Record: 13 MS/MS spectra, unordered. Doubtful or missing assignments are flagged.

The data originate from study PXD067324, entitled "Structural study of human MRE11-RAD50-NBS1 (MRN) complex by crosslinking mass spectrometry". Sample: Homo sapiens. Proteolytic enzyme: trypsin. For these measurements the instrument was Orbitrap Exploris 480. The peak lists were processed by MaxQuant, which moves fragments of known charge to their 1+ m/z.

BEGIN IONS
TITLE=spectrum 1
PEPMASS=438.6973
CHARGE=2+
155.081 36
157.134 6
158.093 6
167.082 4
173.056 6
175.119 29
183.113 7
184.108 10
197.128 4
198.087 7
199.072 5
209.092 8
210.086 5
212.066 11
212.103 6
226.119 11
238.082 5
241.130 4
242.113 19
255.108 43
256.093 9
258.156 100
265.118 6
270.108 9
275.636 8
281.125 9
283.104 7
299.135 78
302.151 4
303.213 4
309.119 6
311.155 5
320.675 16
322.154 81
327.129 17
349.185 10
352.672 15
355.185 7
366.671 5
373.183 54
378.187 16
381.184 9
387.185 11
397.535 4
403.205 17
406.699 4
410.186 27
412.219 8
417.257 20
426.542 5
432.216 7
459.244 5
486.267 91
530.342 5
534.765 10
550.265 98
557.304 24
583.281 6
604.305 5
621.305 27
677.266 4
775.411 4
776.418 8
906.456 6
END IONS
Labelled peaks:
- y1 +R, 175.119
- y2 +M[Oxidation], 322.154
- y4 +LD, 550.265
- y4²⁺, 275.636
- y5 +A, 621.305
- y5²⁺, 311.155
- y6²⁺ +T[Dehydrated], 352.672
- y7²⁺ +D, 410.186
- b2 +GD, 173.056
- b3 +T[Dehydrated], 256.093
- b4 +A, 327.129
- y1-NH3, 158.093
- y2-CH4SO, 258.156
- y3-CH4SO, 373.183
- y4-CH4SO, 486.267
- y5-CH4SO, 557.304
- y5-H2O²⁺, 302.151
- y6-CH4SO²⁺, 320.675
- y7-CH4SO²⁺, 378.187
- b3-H2O, 238.082
- b4-H2O, 309.119
- a4, 299.135
- precursor-CH4SO²⁺, 406.699
- internal DT[Dehydrated]A, 270.108
Matches:
* GDT[Dehydrated]ALDM[Oxidation]R, highly likely
* GD[Dehydrated]TALDM[Oxidation]R, less likely
Error: -0.8 ppm
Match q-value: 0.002

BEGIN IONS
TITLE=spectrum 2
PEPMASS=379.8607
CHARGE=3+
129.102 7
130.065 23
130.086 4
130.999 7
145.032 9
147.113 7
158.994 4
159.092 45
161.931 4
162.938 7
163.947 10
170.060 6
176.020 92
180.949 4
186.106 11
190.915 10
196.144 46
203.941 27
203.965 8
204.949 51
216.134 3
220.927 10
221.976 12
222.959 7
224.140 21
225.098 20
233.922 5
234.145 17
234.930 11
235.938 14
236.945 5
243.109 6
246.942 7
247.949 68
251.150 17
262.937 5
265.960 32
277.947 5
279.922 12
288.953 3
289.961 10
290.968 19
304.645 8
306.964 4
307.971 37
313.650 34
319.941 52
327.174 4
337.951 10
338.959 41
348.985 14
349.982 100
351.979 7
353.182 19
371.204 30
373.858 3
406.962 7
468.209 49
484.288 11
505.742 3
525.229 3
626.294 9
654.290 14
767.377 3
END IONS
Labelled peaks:
- y1 +K, 147.113
- y2 +S, 234.145
- y3 +H, 371.204
- y3²⁺, 186.106
- y4 +L, 484.288
- b4, 468.209
- b5 +W, 654.290
- b6 +L, 767.377
- y1-H2O, 129.102
- y1-NH3, 130.086
- y2-H2O, 216.134
- y5-NH3²⁺, 327.174
- b2-H2O, 224.140
- b3-H2O, 353.182
- a5, 626.294
- precursor-H2O³⁺, 373.858
- W immonium, 159.092
Matches:
* QLED[Dehydrated]WLHSK, more likely than not
* QLE[Dehydrated]DWLHSK, less likely

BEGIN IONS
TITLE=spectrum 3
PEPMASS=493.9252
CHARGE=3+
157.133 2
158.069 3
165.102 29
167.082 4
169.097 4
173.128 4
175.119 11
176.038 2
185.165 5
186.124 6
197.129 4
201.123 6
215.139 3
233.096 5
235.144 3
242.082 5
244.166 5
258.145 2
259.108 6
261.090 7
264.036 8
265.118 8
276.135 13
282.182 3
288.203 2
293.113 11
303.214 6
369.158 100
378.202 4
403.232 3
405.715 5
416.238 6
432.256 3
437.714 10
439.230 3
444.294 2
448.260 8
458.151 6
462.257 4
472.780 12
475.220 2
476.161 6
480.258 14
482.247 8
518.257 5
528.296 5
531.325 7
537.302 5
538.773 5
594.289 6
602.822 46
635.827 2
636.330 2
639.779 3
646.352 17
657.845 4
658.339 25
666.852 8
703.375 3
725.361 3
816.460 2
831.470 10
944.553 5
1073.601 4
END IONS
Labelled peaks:
- y2 +RK, 303.214
- y3 +E, 432.256
- y4 +V, 531.325
- y5 +D, 646.352
- y6 +K[Carbamidomethyl], 831.470
- y6²⁺, 416.238
- y7 +L, 944.553
- y7²⁺, 472.780
- y8 +E, 1073.601
- y8²⁺, 537.302
- y9²⁺ +M, 602.822
- y10²⁺ +Q, 666.852
- b2 +FQ, 276.135
- y8-H2O²⁺, 528.296
- y10-H2O²⁺, 657.845
- b2-NH3, 259.108
Matches:
* FQMELK[Carbamidomethyl]DVERK, more likely than not

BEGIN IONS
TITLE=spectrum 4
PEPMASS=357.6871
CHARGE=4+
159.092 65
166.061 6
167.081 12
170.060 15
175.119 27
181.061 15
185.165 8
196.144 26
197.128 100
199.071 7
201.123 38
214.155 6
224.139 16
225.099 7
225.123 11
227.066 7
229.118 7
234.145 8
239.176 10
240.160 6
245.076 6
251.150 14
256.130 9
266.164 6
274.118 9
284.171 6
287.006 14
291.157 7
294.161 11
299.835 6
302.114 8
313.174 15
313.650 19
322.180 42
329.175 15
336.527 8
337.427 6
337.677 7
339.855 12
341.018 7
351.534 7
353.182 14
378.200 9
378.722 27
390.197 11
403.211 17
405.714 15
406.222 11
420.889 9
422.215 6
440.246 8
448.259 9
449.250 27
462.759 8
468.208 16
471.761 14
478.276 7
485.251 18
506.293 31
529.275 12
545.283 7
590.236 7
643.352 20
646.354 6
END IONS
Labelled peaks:
- y2 +SK, 234.145
- y4 +SK[Carbamidomethyl], 506.293
- y5 +H, 643.352
- y5²⁺, 322.180
- y6²⁺ +L, 378.722
- y7²⁺ +W, 471.761
- y8²⁺ +D, 529.275
- y8³⁺, 353.182
- y5-H2O²⁺, 313.174
- y7-H2O²⁺, 462.759
- b2-H2O, 224.139
- b2-NH3, 225.123
- b4-H2O, 468.208
- a2, 214.155
- W immonium, 159.092
Matches:
* QLEDWLHSK[Carbamidomethyl]SK, more likely than not

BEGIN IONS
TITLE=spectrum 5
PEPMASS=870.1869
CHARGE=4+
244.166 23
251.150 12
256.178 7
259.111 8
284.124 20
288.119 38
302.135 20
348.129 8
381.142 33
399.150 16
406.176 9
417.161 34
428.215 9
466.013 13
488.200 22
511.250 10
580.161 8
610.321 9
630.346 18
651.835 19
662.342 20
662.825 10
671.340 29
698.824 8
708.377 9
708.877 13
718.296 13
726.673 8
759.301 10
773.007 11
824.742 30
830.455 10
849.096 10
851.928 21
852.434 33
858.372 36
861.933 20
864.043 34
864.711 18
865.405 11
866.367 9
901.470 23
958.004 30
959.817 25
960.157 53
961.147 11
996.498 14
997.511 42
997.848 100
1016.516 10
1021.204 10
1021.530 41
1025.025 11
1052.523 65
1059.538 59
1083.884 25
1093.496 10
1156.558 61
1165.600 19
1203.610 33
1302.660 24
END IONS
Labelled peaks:
- y9, 1052.523
- y10 +L, 1165.600
- y11 +H, 1302.660
- y11²⁺, 651.835
- y12²⁺ +I, 708.377
- y15²⁺ +ATD, 851.928
- y16²⁺ +V, 901.470
- y17²⁺ +L, 958.004
- y25³⁺, 959.817
- y26³⁺ +L, 997.511
- y27³⁺ +A, 1021.204
- y28³⁺ +D, 1059.538
- b3 +[Acetyl]-STA, 302.135
- b4 +D, 417.161
- b5 +A, 488.200
- y2-H2O, 256.178
- b3-H2O, 284.124
- b4-H2O, 399.150
- internal TAD, 288.119
- y12²⁺+i, 708.877
- y15²⁺+i, 852.434
- y25³⁺+i, 960.157
- y26³⁺+i, 997.848
Matches:
* [Acetyl]-STADALDDENTFKILVATDIHLGFMEKDAVR, less likely

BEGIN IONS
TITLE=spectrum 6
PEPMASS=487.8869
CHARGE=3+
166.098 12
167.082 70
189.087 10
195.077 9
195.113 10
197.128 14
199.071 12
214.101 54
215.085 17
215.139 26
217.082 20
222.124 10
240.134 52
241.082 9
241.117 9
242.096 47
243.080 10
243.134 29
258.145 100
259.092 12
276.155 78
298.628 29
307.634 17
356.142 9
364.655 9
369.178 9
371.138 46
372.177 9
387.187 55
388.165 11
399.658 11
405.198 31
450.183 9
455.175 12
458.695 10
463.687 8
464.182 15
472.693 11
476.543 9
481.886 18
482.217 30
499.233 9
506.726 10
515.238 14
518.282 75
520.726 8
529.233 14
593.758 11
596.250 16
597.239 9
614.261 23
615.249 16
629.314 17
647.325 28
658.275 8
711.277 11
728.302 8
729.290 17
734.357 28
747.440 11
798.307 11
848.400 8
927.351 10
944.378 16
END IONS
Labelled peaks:
- y2 +EK, 276.155
- y3 +E, 405.198
- y4 +L, 518.282
- y5 +E, 647.325
- y6 +S, 734.357
- y7 +N, 848.400
- b5, 614.261
- b5²⁺, 307.634
- b6 +N, 728.302
- b6²⁺, 364.655
- b8 +SE, 944.378
- b8²⁺, 472.693
- b9²⁺ +L, 529.233
- b10²⁺ +E, 593.758
- b11²⁺ +E, 658.275
- y2-H2O, 258.145
- y3-H2O, 387.187
- y5-H2O, 629.314
- b2-H2O, 242.096
- b2-NH3, 243.080
- b3-H2O, 371.138
- b4-H2O, 499.233
- b5-H2O, 596.250
- b5-NH3, 597.239
- b5-H2O²⁺, 298.628
- b6-NH3, 711.277
- b6-NH3²⁺, 356.142
- b7-NH3, 798.307
- b7-NH3²⁺, 399.658
- b8-NH3, 927.351
- b8-H2O²⁺, 463.687
- b8-NH3²⁺, 464.182
- b9-NH3²⁺, 520.726
- precursor-H2O³⁺, 481.886
- precursor-NH3³⁺, 482.217
- internal SE-CO, 189.087
- internal SE-H2O, 199.071
- internal EL-CO, 215.139
- internal SE, 217.082
- internal EE-H2O, 241.082
- internal EL, 243.134
- internal EE, 259.092
- internal ELE, 372.177
Matches:
* QMEKD[Dehydrated]NSELEEK, about even
* QME[Dehydrated]KDNSELEEK, about even

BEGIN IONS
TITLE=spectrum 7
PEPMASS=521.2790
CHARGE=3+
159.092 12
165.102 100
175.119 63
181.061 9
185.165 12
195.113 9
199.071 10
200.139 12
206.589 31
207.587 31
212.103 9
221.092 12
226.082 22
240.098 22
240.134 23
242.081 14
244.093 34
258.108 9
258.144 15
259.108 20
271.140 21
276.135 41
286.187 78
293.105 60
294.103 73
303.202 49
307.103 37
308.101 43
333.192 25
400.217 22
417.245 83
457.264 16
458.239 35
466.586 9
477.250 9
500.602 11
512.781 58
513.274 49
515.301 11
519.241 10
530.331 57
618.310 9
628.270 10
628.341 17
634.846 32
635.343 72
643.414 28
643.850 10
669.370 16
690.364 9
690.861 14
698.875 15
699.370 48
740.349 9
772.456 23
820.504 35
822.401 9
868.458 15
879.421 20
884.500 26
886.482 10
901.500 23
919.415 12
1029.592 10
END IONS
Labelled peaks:
- y2 +K[Formyl]K, 303.202
- y3 +N, 417.245
- y4 +I, 530.331
- y5 +L, 643.414
- y6 +E, 772.456
- y7 +E, 901.500
- y8 +K, 1029.592
- y8²⁺, 515.301
- y10²⁺ +QE, 643.850
- b2 +FQ, 276.135
- b7, 919.415
- y3-NH3, 400.217
- y10-H2O²⁺, 634.846
- y10-NH3²⁺, 635.343
- y11-H2O²⁺, 698.875
- b2-NH3, 259.108
Matches:
* FQQEKEELINK[Formyl]K, highly likely
Error: +0.3 ppm
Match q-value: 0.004

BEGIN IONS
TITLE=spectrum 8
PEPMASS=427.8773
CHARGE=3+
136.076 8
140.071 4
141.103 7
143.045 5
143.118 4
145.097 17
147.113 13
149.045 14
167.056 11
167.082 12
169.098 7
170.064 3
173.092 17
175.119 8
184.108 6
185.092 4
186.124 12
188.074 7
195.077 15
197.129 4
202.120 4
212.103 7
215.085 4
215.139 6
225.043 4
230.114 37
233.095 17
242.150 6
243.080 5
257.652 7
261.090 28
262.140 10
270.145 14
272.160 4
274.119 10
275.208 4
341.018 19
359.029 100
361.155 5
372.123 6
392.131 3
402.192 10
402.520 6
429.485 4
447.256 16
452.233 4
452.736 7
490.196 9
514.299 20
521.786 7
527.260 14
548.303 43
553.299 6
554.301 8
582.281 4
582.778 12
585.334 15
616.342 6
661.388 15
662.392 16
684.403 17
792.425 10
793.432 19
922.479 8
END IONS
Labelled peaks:
- y1 +K, 147.113
- y2 +D, 262.140
- y3 +K[Carbamidomethyl], 447.256
- y4 +T, 548.303
- y5 +L, 661.388
- y6 +M, 792.425
- b2 +TQ, 230.114
- b3 +M, 361.155
- b4 +E, 490.196
- y7-H2O²⁺, 452.233
- y9-NH3²⁺, 582.281
- b2-H2O, 212.103
- a2, 202.120
- internal MEM, 392.131
Matches:
* TQMEMLTK[Carbamidomethyl]DK, more likely than not

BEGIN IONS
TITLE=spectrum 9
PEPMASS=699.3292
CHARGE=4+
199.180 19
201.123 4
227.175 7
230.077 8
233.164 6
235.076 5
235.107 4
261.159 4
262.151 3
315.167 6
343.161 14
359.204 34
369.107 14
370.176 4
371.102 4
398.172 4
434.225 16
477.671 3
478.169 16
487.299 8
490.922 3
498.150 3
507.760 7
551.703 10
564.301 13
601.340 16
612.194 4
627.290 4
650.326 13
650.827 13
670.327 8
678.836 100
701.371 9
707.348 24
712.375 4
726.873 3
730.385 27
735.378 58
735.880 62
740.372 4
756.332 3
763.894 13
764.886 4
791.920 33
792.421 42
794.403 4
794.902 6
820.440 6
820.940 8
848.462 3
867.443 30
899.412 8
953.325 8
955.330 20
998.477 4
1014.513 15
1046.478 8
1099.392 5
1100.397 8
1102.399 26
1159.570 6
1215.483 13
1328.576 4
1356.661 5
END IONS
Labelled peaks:
- y2 +SR, 262.151
- y3 +P, 359.204
- y4 +K, 487.299
- y5 +N, 601.340
- y6 +E, 730.385
- y7 +H, 867.443
- y7²⁺, 434.225
- y8 +F, 1014.513
- y8²⁺, 507.760
- y9²⁺ +L, 564.301
- y11²⁺ +GD, 650.326
- y12 +G, 1356.661
- y12²⁺, 678.836
- y13²⁺ +L, 735.378
- y14²⁺ +L, 791.920
- y15²⁺ +I, 848.462
- b9, 1099.392
- y6-H2O, 712.375
- y12-NH3²⁺, 670.327
- internal IL-CO, 199.180
- internal IL, 227.175
- internal GGD, 230.077
- internal FI-CO, 233.164
- internal FI, 261.159
- internal NEV, 343.161
- y11²⁺+i, 650.827
- y13²⁺+i, 735.880
- y14²⁺+i, 792.421
Matches:
* LAQENEVDFILLGGDLFHENKPSR with an iron(III) ion in place of three protons (+52.911 Da); the site is not settled, highly likely

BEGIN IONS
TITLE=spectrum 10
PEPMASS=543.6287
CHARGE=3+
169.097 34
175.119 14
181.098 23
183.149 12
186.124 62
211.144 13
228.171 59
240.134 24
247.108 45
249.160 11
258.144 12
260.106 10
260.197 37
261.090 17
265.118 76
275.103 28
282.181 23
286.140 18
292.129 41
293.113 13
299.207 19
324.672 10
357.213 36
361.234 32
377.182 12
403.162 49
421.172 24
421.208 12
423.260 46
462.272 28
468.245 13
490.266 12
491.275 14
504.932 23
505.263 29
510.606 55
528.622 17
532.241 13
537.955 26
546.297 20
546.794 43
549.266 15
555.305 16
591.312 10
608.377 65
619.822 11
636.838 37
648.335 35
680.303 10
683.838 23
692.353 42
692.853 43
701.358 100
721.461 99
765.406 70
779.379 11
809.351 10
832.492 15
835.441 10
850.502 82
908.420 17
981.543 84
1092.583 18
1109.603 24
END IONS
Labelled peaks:
- y2 +LK, 260.197
- y3 +Y, 423.260
- y4 +K[Carbamidomethyl], 608.377
- y5 +L, 721.461
- y5²⁺, 361.234
- y6 +E, 850.502
- y7 +M, 981.543
- y7²⁺, 491.275
- y8 +Q, 1109.603
- y8²⁺, 555.305
- y9²⁺ +Y, 636.838
- y10²⁺ +E, 701.358
- y11²⁺ +K, 765.406
- y11³⁺, 510.606
- b2 +VK, 228.171
- b3 +E, 357.213
- b5 +YQ, 648.335
- b5²⁺, 324.672
- b6 +M, 779.379
- b7 +E, 908.420
- y6-H2O, 832.492
- y8-NH3, 1092.583
- y8-H2O²⁺, 546.297
- y8-NH3²⁺, 546.794
- y10-H2O²⁺, 692.353
- b2-NH3, 211.144
- precursor-NH3³⁺, 537.955
- internal KE-H2O, 240.134
- internal KE, 258.144
- internal QM, 260.106
- internal ME, 261.090
- internal EY-CO, 265.118
- internal EY-H2O, 275.103
- internal YQ, 292.129
- internal EY, 293.113
- internal LK[Carbamidomethyl], 299.207
- internal EYQ-H2O, 403.162
- internal EYQ, 421.172
- internal KEY, 421.208
- internal LK[Carbamidomethyl]Y, 462.272
- internal KEYQ, 549.266
- internal ELK[Carbamidomethyl]Y, 591.312
- y10-H2O²⁺+i, 692.853
Matches:
* VKEYQMELK[Carbamidomethyl]YLK, highly likely
Error: -0.1 ppm
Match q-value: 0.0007

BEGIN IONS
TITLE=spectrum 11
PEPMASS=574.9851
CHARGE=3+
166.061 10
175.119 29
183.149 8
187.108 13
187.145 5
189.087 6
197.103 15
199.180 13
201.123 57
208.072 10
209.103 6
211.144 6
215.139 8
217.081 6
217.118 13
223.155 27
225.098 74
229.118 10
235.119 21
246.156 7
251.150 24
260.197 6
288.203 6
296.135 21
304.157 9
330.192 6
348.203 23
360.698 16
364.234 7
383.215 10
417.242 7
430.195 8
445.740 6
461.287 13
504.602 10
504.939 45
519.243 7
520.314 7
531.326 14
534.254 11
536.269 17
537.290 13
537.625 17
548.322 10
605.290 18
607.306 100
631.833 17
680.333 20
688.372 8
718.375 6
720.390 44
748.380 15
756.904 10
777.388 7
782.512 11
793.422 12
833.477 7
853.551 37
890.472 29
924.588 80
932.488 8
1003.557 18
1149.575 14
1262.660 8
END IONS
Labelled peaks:
- y1 +R, 175.119
- y2 +A, 246.156
- y3 +H, 383.215
- y4 +H[Oxidation], 536.269
- y5 +A, 607.306
- y5²⁺, 304.157
- y6 +I, 720.390
- y6²⁺, 360.698
- y7 +L, 833.477
- y7²⁺, 417.242
- y11, 1149.575
- y12 +I, 1262.660
- y12²⁺, 631.833
- y13²⁺ +I, 688.372
- y14²⁺ +H, 756.904
- y14³⁺, 504.939
- y15³⁺ +P, 537.290
- b2 +LP, 211.144
- b3 +H, 348.203
- b4 +I, 461.287
- b9, 890.472
- b9²⁺, 445.740
- b10 +L, 1003.557
- y4-NH3, 519.243
- b3-H2O, 330.192
- a2, 183.149
- internal HII, 364.234
- y15³⁺+i, 537.625
Matches:
* LPHIIGGSDLIAH[Oxidation]HAR, highly likely
Error: +0.5 ppm
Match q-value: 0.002

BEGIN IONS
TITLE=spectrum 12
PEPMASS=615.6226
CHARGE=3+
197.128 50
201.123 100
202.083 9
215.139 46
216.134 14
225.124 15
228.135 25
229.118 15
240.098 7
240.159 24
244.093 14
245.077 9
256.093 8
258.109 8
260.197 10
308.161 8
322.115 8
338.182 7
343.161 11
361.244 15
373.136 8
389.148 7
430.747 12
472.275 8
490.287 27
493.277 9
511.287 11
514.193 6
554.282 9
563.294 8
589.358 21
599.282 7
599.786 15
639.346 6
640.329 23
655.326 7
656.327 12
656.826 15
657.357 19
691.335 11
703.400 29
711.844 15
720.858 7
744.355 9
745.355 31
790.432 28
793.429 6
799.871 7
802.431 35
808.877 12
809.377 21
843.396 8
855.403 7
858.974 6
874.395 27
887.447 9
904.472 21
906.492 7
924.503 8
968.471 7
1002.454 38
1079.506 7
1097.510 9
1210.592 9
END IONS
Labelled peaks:
- y8, 968.471
- y9 +Q[Deamidated], 1097.510
- y10 +I, 1210.592
- y12²⁺ +NY, 744.355
- y13²⁺ +E, 808.877
- b2 +DI, 229.118
- y9-H2O, 1079.506
- y13-H2O²⁺, 799.871
- a2, 201.123
- y13²⁺+i, 809.377
Matches:
* DIENYIQ[Deamidated]DGKDDYKK, more likely than not

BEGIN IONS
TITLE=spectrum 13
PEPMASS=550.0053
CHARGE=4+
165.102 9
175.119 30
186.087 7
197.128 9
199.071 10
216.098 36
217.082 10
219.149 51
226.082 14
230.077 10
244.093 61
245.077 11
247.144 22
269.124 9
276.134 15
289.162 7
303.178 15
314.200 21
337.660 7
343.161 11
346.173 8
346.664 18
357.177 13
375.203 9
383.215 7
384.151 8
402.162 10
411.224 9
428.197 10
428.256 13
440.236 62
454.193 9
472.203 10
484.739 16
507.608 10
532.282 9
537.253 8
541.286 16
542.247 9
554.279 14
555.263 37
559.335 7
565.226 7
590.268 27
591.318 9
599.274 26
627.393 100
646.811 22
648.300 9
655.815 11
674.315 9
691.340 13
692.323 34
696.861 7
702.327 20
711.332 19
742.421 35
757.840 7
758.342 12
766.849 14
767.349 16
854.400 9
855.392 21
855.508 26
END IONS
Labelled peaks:
- y1 +R, 175.119
- y2 +Q, 303.178
- y3 +H, 440.236
- y4 +N, 554.279
- y5 +H, 691.340
- y5²⁺, 346.173
- y6 +Y, 854.400
- y9²⁺ +N[Ammonia-loss]DL, 590.268
- y10²⁺ +L, 646.811
- b2 +VF, 247.144
- b3 +Q, 375.203
- b6 +GTD, 648.300
- y4-NH3, 537.253
- y5-NH3, 674.315
- y5-NH3²⁺, 337.660
- y11-NH3²⁺, 702.327
- y12-NH3²⁺, 766.849
- a2, 219.149
- internal QGTD, 402.162
- internal QLN[Ammonia-loss]D, 454.193
- y12-NH3²⁺+i, 767.349
Matches:
* VFQGTDEQLN[Ammonia-loss]DLYHNHQR, more likely than not